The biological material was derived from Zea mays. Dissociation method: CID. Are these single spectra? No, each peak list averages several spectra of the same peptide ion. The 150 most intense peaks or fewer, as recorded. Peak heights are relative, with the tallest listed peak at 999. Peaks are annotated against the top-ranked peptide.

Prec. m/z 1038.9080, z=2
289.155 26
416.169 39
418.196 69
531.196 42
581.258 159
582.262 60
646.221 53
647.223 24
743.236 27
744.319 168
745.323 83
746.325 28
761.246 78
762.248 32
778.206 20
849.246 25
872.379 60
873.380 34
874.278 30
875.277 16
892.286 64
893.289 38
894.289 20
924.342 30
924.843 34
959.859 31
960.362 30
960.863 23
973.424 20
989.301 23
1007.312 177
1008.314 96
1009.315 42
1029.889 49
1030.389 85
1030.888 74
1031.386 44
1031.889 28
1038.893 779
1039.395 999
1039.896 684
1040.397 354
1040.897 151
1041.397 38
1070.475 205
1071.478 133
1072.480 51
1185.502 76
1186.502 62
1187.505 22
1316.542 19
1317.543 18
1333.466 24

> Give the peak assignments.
{"289.155": "y2 +NR", "418.196": "y3 +E", "581.258": "y4 +Y", "744.319": "y5 +Y", "872.379": "y6 +Q", "973.424": "y7 +T", "1070.475": "y8 +P", "1185.502": "y9 +D", "1316.542": "y10 +M", "924.342": "y15^2", "959.859": "y16^2 +A", "416.169": "b5", "531.196": "b6 +D", "646.221": "b7 +D", "761.246": "b8 +D", "892.286": "b9 +M", "1007.312": "b10 +D", "1333.466": "b13 +PTQ", "743.236": "b8-H2O", "874.278": "b9-H2O", "989.301": "b10-H2O", "1029.889": "p-H2O^2", "1030.389": "p-NH3^2", "1038.893": "p^2", "582.262": "y4 isotope", "647.223": "b7 isotope", "745.323": "y5 isotope", "746.325": "y5 2nd isotope", "762.248": "b8 isotope", "873.380": "y6 isotope", "875.277": "b9-H2O isotope", "893.289": "b9 isotope", "894.289": "b9 2nd isotope", "924.843": "y15^2 isotope", "960.362": "y16^2 isotope", "960.863": "y16^2 2nd isotope", "1008.314": "b10 isotope", "1009.315": "b10 2nd isotope", "1030.888": "p-NH3^2 isotope", "1031.386": "p-NH3^2 2nd isotope", "1031.889": "p-NH3^2 3rd isotope", "1039.395": "p^2 isotope", "1039.896": "p^2 2nd isotope", "1040.397": "p^2 3rd isotope", "1071.478": "y8 isotope", "1072.480": "y8 2nd isotope", "1186.502": "y9 isotope", "1187.505": "y9 2nd isotope", "1317.543": "y10 isotope"}

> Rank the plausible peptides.
ASAADDDDMDPTQYYENR (prob. 99%)

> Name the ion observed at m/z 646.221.
mz=646.221; ion=b7; description=the first 7 residues (ASAADDD), charge 1+

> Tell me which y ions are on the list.
y2, y3, y4, y5, y6, y7, y8, y9, y10, y15 and y16.